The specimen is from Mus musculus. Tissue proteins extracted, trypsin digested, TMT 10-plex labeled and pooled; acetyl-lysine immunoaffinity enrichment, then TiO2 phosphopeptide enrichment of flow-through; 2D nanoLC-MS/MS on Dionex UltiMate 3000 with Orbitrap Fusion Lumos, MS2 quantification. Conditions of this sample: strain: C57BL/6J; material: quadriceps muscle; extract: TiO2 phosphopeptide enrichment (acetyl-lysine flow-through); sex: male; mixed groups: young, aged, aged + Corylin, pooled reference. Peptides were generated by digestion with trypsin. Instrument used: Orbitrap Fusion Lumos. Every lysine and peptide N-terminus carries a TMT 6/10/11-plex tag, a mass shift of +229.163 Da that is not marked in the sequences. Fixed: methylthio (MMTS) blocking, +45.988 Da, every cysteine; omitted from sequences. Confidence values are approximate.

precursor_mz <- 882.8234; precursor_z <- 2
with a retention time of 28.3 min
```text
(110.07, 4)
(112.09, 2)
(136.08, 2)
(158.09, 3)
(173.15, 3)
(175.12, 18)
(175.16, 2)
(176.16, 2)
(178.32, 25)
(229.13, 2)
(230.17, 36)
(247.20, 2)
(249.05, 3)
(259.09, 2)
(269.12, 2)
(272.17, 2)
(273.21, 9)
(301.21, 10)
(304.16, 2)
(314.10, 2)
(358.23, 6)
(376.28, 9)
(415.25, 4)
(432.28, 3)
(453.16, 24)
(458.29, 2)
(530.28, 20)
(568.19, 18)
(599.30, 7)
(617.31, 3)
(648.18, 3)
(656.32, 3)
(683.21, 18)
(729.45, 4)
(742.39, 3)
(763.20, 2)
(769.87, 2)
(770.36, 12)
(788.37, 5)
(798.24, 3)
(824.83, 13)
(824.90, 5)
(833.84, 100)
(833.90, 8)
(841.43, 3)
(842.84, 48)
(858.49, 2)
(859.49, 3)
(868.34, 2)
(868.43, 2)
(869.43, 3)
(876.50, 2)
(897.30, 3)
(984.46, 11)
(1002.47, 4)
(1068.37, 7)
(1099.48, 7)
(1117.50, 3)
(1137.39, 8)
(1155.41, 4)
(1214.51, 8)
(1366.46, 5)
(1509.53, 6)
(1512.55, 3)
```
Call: AGGDS(ph)GNVDDDCER
Match confidence: 99%
Next best: none
Mods: phosphorylation on S5
Formula: C60[13C]4H103N19[15N]O32PS2
Theoretical neutral mass: 1763.6331 Da
Taxon: Mus musculus
Precursor neutral mass: 1763.632 Da
Labelled peaks:
* 175.12 = y1
* 304.16 = y2
* 453.16 = y3
* 568.19 = y4
* 683.21 = y5
* 798.24 = y6
* 897.30 = y7
* 1068.37 = y9
* 301.21 = b1
* 358.23 = b2
* 415.25 = b3
* 530.28 = b4
* 868.34 = b7
* 158.09 = y1-NH3
* 1137.39 = y10-H3PO4
* 1366.46 = y13-H3PO4
* 599.30 = b5-H3PO4
* 656.32 = b6-H3PO4
* 770.36 = b7-H3PO4
* 869.43 = b8-H3PO4
* 984.46 = b9-H3PO4
* 1099.48 = b10-H3PO4
* 1214.51 = b11-H3PO4
* 273.21 = a1
* 833.84 = prec-H3PO4++
* 112.09 = immonium R-NH3
* 230.17 = tag ion